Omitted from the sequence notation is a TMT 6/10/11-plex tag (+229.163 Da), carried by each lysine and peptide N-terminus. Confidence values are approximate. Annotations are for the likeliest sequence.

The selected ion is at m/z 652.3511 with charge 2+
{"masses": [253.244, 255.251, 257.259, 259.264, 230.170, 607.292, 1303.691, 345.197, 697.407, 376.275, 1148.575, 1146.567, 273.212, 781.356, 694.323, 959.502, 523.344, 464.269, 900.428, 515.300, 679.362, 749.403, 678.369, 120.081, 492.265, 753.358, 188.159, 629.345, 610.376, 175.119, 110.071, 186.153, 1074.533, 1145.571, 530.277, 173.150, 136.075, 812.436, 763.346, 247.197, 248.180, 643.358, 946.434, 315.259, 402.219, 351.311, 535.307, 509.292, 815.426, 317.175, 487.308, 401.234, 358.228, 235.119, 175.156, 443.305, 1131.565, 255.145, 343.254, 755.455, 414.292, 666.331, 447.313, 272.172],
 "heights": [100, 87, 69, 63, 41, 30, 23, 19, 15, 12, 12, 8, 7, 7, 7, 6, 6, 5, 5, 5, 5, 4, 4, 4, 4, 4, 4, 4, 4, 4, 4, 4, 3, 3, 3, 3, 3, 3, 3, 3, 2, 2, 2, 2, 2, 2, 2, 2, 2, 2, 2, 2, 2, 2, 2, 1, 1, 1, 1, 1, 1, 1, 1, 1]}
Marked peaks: 376.275 is y1; 523.344 is y2; 610.376 is y3; 697.407 is y4; 812.436 is y5; 959.502 is y6; 345.197 is b1; 492.265 is b2; 607.292 is b3; 694.323 is b4; 781.356 is b5; 763.346 is b5-18; 464.269 is a2; 666.331 is a4; 753.358 is a5; 1303.691 is prec; 120.081 is immonium F; 230.170 is whole tag
Likeliest peptide: DFDSSFK
ID confidence: 99%
Runners-up: n/a
Modifications: only the fixed ones
Molecular formula: C54[13C]8H92N10[15N]2O18
Theoretical neutral mass: 1302.6862 Da
Mass error: +1.1 ppm
Explained intensity: 30%
Observed mass: 1302.688 Da

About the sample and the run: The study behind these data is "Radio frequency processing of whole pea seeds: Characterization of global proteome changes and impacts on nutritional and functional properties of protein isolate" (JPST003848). The specimen is from Lathyrus oleraceus subsp. oleraceus. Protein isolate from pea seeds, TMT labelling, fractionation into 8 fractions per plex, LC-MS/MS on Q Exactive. Conditions of this sample: material: seed protein isolate. The proteins had been digested by trypsin. Measurements were performed with Q Exactive as the instrument.